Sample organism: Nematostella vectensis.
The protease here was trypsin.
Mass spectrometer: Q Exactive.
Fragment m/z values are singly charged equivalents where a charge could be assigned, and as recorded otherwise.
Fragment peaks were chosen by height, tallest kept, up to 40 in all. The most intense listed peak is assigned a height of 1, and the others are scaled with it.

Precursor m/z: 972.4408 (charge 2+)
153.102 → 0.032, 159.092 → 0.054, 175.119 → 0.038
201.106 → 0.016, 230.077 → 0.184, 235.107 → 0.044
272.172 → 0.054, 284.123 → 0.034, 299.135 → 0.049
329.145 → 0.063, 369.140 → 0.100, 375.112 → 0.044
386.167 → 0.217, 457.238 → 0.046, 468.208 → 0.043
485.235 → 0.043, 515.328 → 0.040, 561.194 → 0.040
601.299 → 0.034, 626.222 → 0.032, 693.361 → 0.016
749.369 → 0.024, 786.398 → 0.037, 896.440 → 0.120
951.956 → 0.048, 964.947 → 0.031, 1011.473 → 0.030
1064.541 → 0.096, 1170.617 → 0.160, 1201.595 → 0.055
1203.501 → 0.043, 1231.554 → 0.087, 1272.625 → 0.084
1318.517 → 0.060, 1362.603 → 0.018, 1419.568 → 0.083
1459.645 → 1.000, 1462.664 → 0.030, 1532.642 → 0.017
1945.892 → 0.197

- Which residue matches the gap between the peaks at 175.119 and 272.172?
  The two peaks differ by 97.053; this matches proline (P), residue mass 97.053.

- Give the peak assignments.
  [(175.119, "y1"), (272.172, "y2"), (749.369, "y5"), (896.440, "y6"), (1011.473, "y7"), (1231.554, "y9"), (1362.603, "y10"), (1459.645, "y11"), (230.077, "b2"), (329.145, "b3"), (386.167, "b4"), (485.235, "b5"), (369.140, "b4-NH3"), (468.208, "b5-NH3"), (457.238, "a5"), (159.092, "immonium W")]

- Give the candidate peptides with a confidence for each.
  DNVGVPMGYDFWYQPR
Estimated probability: 99%
Runners-up: none found

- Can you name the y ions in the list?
  y1, y2, y5, y6, y7, y9, y10 and y11.

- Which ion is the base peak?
  m/z 1459.645 represents y11, namely the last 11 residues (PMGYDFWYQPR), charge 1+.